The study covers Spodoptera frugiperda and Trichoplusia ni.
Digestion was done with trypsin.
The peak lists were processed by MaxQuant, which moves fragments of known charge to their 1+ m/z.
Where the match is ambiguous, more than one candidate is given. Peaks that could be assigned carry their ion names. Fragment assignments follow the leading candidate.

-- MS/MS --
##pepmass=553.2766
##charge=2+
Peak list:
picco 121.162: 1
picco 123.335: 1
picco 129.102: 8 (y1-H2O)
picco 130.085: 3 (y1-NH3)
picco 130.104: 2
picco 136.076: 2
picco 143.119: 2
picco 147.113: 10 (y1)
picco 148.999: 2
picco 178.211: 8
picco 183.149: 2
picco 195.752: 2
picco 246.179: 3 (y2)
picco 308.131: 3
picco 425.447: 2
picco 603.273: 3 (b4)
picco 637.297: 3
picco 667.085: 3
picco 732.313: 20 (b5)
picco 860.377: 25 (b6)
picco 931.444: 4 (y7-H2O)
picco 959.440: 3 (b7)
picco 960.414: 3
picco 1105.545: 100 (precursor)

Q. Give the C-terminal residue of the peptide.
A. That is lysine (K).

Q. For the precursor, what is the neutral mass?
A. Applying (m/z − 1.00728) × 2 yields 1104.539 Da.

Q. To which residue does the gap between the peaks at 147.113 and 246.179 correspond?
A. The step is 99.066; valine (V) has residue mass 99.068 and matches it.

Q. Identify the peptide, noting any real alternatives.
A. REMWEQVK (0.95)

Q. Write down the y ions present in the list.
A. y1 and y2.